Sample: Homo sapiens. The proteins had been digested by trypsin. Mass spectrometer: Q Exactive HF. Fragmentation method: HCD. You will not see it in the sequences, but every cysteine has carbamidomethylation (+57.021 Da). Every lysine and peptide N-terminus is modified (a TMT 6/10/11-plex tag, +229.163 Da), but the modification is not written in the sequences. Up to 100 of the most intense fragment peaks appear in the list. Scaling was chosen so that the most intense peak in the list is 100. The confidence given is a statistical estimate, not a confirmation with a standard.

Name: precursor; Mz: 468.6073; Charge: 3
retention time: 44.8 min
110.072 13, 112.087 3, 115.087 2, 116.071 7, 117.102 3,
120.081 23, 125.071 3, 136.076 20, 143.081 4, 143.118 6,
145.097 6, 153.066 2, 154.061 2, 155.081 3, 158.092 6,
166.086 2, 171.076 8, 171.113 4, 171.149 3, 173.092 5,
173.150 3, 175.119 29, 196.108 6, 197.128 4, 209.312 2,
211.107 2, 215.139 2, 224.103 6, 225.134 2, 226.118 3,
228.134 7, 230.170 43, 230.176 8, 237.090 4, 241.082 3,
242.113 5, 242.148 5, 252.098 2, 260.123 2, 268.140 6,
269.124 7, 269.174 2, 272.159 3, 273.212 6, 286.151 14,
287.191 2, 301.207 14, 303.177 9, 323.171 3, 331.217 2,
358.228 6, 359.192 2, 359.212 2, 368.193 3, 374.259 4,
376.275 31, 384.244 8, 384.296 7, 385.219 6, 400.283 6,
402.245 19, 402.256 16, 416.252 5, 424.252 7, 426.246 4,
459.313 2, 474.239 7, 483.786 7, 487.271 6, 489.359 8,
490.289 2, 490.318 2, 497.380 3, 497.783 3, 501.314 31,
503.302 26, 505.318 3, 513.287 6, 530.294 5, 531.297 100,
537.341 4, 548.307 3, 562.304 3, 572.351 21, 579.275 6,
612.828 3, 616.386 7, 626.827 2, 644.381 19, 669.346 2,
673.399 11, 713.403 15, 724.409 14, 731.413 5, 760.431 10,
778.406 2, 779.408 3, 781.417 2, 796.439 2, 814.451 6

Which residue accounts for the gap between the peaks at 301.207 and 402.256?
The two peaks differ by 101.049; this matches threonine (T), residue mass 101.048.

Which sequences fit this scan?
ATEISTAVVQR
How sure: 99%
Lower-ranked matches: -

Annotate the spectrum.
imm(R-NH3) 112.087, internal AV-CO 143.118, internal TA-CO 145.097, internal TA-H2O 155.081, y1-NH3 158.092, internal AV 171.113, internal TA 173.092, y1 175.119, internal VQ 228.134, whole tag 230.170, internal STA-H2O 242.113, internal STA 260.123, internal TAV 272.159, a1 273.212, y2-NH3 286.151, b1 301.207, y2 303.177, internal STAV 359.192, a2 374.259, b2-H2O 384.244, y3-NH3 385.219, y3 402.245, b2 402.256, y4 501.314, a3 503.302, b3-H2O 513.287, b3 531.297, y5 572.351, a4 616.386, b4 644.381, y6 673.399, b5-H2O 713.403, b5 731.413, y7 760.431, b6-H2O 814.451

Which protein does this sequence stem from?
Formin-binding protein 4 (FNBP4, Q8N3X1), residues 793 to 803.

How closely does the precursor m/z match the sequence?
Using the theoretical m/z of 468.6067, one obtains an error of +1.3 ppm.

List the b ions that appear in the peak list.
b1, b2, b3, b4 and b5.